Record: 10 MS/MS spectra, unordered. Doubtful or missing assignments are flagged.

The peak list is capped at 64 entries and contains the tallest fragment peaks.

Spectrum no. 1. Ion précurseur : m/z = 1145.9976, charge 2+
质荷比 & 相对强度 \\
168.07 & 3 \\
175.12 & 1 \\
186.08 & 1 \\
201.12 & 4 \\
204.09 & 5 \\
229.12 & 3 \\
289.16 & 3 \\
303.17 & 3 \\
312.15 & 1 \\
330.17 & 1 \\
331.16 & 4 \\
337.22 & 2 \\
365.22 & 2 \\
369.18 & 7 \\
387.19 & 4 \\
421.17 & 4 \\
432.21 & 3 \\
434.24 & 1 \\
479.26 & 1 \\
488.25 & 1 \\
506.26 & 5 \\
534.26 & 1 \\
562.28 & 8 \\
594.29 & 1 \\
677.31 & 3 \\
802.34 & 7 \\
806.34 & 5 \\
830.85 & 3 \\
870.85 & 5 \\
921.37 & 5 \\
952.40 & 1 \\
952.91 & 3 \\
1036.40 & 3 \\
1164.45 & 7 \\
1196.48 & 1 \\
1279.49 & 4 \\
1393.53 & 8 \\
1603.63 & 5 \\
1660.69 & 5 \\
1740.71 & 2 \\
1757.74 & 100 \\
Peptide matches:
1. DLTGFPGPLNDQDN(+0.98)EDC(+57.02)INR, probability 99%
Cleavages seen: 15 of 19 | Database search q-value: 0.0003 | Protein match: Alpha-2-macroglobulin (A2M, P01023) | Residues: 626-645
Interpreted peaks: y1 (175.12), a2 (201.12), b2 (229.12), y2 (289.16), b3-H2O (312.15), b3 (330.17), PGPL internal (365.22), b4-H2O (369.18), b4 (387.19), PGPLN internal (479.26), a5 (506.26), b5 (534.26), y4 (562.28), PGPLND internal (594.29), y5 (677.31), y13++ (802.34), y14++ (830.85), y15-NH3++ (870.85), y7 (921.37), y16++ (952.91), y8 (1036.40), y9 (1164.45), y10 (1279.49), y11 (1393.53), y14 (1660.69), y15-NH3 (1740.71), y15 (1757.74)

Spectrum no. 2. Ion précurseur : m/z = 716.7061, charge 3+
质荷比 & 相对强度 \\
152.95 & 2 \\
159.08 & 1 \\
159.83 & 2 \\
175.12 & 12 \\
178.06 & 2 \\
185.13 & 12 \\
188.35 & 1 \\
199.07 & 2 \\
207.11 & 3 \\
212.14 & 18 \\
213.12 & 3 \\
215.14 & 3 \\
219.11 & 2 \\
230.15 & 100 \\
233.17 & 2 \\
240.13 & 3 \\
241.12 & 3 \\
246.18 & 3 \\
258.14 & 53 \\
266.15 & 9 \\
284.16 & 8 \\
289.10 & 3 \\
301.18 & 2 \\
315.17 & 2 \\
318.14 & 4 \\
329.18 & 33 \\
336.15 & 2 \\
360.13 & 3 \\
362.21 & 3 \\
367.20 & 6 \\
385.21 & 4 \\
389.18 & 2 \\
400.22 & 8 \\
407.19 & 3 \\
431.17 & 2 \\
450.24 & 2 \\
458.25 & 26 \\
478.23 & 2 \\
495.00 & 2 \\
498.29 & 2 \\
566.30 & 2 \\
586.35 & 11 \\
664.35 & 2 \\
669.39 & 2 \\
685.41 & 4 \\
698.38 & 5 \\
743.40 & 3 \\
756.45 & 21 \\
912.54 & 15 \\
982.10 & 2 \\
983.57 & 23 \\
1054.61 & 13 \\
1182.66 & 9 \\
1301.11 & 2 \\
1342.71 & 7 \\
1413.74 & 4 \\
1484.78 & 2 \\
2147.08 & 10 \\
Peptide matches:
1. (+57.02)-SLAAYTAAC(+57.02)QAAGVAVKPWR, probability 70%
Interpreted peaks: y1 (175.12), LA internal (185.13), a2 (230.15), b2-H2O (240.13), b2 (258.14), C(+57.02)Q internal (289.10), a3 (301.18), AYT-H2O internal (318.14), b3 (329.18), AYT internal (336.15), AC(+57.02)Q internal (360.13), b4 (400.22), AAYT internal (407.19), AAC(+57.02)Q internal (431.17), y3 (458.25), y4 (586.35), y5 (685.41), y6 (756.45), y8 (912.54), y9 (983.57), y10 (1054.61), y11 (1182.66), y12 (1342.71), y13 (1413.74), y14 (1484.78)

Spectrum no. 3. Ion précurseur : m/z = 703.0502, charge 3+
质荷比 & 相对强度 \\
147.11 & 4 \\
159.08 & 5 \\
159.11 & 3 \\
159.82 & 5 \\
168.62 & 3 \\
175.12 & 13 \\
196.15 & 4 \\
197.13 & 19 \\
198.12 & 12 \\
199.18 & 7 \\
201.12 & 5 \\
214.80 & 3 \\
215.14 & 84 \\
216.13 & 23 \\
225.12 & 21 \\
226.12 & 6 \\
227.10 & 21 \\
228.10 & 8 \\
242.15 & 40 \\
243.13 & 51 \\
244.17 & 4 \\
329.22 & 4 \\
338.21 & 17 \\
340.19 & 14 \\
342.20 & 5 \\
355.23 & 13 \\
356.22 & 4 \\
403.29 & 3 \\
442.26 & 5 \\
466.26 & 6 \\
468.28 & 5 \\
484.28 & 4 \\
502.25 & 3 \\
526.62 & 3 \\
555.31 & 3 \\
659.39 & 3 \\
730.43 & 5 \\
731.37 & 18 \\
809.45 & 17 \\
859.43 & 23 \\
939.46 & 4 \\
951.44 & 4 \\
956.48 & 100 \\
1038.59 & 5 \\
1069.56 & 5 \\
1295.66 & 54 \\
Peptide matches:
1. ELLQLSKPELPQD(-18.01)GTSTLR, probability 40%
2. ELLQLSKPELPQDGTS(-18.01)TLR, probability 20%
3. ELLQLSKPELPQDGTST(-18.01)LR, probability 15%
4. ELLQLSKPELPQDGT(-18.01)STLR, probability 15%
The site of the modification is ambiguous.
Protein match: Proenkephalin-A (PENK, P01210) | Residues: 67-85
Interpreted peaks (first sequence): GT internal (159.08), y1 (175.12), PQ-CO internal (198.12), LS internal (201.12), a2 (215.14), SK internal (216.13), b2-H2O (225.12), PQ internal (226.12), PE internal (227.10), LQ internal (242.15), b2 (243.13), LSK internal (329.22), b3-H2O (338.21), PEL internal (340.19), LLQ internal (355.23), b3 (356.22), LQLS internal (442.26), b4-H2O (466.26), KPEL internal (468.28), b4 (484.28), y7 (731.37), y8 (859.43), y9-NH3 (939.46), y9 (956.48), b9 (1038.59), y10 (1069.56), y12 (1295.66)

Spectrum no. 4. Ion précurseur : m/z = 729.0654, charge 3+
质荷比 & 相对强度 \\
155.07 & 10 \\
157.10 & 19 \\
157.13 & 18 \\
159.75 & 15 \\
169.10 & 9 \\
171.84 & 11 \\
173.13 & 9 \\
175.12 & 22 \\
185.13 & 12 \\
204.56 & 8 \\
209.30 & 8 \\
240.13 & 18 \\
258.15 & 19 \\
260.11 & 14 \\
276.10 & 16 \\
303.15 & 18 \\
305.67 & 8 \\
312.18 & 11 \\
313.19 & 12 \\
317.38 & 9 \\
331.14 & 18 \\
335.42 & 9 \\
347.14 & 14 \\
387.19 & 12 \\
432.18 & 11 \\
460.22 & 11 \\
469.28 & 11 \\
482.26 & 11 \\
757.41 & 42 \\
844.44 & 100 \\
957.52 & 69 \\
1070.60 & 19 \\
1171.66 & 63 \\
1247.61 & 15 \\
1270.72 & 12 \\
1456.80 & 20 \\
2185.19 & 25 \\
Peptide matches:
1. VGLSGMAIADVTLLSGFH(+57.02)ALR, probability 35%
Interpreted peaks: b2 (157.10), AI-CO internal (157.13), y1 (175.12), AI internal (185.13), GLS-H2O internal (240.13), GLS internal (258.15), GMA internal (260.11), SGM internal (276.10), SGMA internal (347.14), ADVT internal (387.19), y6 (757.41), y7 (844.44), y8 (957.52), y9 (1070.60), y10 (1171.66), y11 (1270.72), y13 (1456.80), p (2185.19)

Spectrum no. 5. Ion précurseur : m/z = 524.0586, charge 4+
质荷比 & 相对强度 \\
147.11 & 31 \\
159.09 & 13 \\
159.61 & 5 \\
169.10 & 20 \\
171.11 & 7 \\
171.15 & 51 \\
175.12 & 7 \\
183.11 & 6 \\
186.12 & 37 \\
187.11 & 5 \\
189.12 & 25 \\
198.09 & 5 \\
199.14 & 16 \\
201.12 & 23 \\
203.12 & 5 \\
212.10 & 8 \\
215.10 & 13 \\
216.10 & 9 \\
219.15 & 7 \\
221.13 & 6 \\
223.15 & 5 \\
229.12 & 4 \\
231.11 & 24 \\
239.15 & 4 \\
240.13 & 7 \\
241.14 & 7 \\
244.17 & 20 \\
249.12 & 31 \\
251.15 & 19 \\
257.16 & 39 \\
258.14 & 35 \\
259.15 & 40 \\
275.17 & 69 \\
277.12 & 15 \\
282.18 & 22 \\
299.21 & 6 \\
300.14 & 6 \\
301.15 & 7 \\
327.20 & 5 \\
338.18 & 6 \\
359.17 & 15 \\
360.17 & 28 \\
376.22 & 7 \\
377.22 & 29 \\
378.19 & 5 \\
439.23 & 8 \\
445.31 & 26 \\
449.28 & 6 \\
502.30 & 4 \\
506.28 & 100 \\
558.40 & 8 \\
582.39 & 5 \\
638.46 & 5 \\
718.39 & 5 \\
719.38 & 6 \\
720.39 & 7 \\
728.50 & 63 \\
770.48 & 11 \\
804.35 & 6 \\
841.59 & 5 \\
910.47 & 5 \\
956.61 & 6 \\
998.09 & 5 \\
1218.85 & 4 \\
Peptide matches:
1. VVLHPNYSQVDIGLIK(+57.02)LK, probability 45%
2. VVLHPNYSQVDIGLIKLK(+57.02), probability 25%
The site of the modification is ambiguous.
Interpreted peaks (first sequence): y1 (147.11), a2 (171.15), b2 (199.14), y3 (445.31), b4 (449.28), y4 (558.40), y6 (728.50), y7 (841.59), b8 (910.47), y8 (956.61)

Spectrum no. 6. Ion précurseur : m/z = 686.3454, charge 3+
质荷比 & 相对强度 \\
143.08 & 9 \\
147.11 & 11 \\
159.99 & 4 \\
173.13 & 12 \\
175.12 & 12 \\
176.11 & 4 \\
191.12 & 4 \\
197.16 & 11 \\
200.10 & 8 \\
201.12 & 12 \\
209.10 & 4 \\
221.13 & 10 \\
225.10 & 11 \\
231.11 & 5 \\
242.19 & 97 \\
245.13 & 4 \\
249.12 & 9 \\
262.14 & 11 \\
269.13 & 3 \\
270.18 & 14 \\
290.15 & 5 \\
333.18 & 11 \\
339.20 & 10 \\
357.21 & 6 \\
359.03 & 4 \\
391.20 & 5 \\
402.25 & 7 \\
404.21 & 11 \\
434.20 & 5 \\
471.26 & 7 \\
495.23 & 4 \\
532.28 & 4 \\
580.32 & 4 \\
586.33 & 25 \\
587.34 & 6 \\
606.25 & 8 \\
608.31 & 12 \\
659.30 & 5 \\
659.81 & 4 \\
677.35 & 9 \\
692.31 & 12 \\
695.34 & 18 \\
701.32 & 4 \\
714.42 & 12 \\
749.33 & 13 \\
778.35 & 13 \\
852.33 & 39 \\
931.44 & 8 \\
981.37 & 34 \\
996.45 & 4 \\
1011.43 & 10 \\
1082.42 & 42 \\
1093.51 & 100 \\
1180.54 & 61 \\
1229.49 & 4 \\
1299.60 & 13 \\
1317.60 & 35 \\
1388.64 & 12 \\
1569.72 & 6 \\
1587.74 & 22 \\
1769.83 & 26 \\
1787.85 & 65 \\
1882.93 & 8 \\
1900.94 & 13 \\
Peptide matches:
1. (+57.02)-VLSIAQAHSPAFSC(+57.02)EQVR, probability 80%
Interpreted peaks: LS-CO internal (173.13), y1 (175.12), AQ internal (200.10), LS internal (201.12), AH internal (209.10), HS internal (225.10), a2 (242.19), b2 (270.18), b3-H2O (339.20), b3 (357.21), y3 (402.25), y11++ (659.30), y6 (778.35), y8 (996.45), y9 (1093.51), y10 (1180.54), y11 (1317.60), y12 (1388.64), y14-H2O (1569.72), y14 (1587.74), y16-H2O (1769.83), y16 (1787.85), y17 (1900.94)

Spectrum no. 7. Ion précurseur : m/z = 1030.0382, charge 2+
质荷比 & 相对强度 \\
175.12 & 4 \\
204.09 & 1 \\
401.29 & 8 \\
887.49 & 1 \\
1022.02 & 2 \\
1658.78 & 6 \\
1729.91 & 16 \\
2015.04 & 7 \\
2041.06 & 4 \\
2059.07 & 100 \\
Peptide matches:
1. TLDLGENQLETLPPDLLR, carrying a sodium ion in place of a proton (+21.982 Da) at an undetermined site, probability 40%
Interpreted peaks: y1 (175.12), y3 (401.29), b15 (1658.78), y15 (1729.91), p (2059.07)

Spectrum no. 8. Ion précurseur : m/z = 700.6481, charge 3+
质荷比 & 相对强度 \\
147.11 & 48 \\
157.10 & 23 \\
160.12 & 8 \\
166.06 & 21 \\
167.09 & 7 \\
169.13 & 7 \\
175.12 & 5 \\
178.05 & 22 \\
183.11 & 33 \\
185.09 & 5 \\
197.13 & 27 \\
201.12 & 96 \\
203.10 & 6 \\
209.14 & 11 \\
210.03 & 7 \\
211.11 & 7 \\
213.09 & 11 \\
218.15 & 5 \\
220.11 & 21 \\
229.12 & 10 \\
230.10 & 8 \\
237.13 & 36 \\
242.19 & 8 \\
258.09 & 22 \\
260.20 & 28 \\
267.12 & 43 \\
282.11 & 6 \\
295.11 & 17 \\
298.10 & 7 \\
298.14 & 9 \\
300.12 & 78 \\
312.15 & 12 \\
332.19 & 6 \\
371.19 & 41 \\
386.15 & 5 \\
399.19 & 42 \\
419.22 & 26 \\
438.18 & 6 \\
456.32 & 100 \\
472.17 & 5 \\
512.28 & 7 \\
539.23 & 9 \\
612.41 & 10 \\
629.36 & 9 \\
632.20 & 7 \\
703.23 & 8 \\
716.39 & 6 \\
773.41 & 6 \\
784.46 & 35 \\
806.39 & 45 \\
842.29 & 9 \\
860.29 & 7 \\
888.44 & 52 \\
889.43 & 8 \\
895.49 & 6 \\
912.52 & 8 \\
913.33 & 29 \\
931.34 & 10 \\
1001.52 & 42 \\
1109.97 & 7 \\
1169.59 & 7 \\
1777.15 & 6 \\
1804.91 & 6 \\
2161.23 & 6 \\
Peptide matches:
1. EVSSC(+57.02)HC(+57.02)APC(+57.02)QGN(+0.98)GVPVLK, probability 95%
Cleavages seen: 9 of 18 | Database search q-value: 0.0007 | Protein match: Complement component C8 beta chain (C8B, P07358) | Residues: 499-517
Interpreted peaks: y1 (147.11), a2 (201.12), b2-H2O (211.11), b2 (229.12), y2-H2O (242.19), y2 (260.20), b3-H2O (298.14), PC(+57.02)Q internal (386.15), y4 (456.32), y6 (612.41), y8 (784.46), b7-H2O (842.29), b7 (860.29), y9-NH3 (895.49), y9 (912.52), b8-H2O (913.33), b8 (931.34), y11 (1169.59)

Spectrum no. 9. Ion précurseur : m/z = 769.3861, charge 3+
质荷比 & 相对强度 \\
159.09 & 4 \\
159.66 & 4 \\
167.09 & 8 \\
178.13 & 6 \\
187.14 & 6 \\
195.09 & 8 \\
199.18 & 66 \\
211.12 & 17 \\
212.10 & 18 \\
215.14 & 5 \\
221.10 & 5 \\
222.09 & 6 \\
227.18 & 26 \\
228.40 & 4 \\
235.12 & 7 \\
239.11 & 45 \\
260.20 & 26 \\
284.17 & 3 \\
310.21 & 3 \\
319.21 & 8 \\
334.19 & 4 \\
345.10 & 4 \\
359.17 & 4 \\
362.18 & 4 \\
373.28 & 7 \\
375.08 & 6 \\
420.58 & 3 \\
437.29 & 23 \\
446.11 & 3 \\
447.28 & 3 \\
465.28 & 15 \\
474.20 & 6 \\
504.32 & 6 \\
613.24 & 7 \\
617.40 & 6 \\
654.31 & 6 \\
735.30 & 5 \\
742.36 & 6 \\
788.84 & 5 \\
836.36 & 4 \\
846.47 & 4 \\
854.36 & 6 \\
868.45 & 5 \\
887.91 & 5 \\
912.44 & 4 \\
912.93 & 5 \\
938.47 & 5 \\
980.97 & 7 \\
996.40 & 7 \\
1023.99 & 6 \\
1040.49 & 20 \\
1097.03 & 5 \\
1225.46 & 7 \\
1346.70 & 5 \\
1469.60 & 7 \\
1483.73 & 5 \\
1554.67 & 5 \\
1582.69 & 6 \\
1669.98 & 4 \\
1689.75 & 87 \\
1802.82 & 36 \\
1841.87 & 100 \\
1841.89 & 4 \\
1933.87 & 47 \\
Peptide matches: no reliable match

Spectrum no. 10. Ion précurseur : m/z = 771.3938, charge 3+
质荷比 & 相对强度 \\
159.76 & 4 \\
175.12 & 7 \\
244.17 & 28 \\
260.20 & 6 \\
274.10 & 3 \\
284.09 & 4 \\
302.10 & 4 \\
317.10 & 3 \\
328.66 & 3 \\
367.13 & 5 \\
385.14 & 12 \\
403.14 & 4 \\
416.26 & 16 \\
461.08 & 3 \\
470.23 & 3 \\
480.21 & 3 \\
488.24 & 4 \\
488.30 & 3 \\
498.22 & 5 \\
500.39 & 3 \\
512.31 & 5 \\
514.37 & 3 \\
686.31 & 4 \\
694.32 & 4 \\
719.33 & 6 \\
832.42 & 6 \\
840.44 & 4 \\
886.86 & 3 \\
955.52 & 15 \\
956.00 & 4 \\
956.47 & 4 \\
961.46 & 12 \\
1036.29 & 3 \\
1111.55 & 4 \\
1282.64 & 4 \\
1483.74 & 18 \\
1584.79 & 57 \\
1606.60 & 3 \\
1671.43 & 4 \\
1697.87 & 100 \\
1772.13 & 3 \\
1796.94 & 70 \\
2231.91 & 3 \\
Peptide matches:
1. EGDTLVLTC(+57.02)AVTGNPRPN(+0.98)QIR, probability 80%
2. EGDTLVLTC(+57.02)AVTGN(+0.98)PRPNQIR, probability 5%
The site of the modification is ambiguous.
Protein match: Cell adhesion molecule 4 (CADM4, Q8NFZ8) | Residues: 237-257
Interpreted peaks (first sequence): y1 (175.12), b3-H2O (284.09), b3 (302.10), b4-H2O (385.14), b4 (403.14), y3 (416.26), b5-H2O (498.22), y15-H2O++ (840.44), y17++ (955.52), y13 (1483.74), y14 (1584.79), y15 (1697.87), y16 (1796.94)

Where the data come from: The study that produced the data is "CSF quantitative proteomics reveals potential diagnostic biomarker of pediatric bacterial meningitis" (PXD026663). Sampled organism(s): Homo sapiens. Digestion was done with trypsin. The mass spectrometer used for acquisition was Q Exactive. Fragment peaks have been charge-reduced to 1+ wherever their charge could be determined.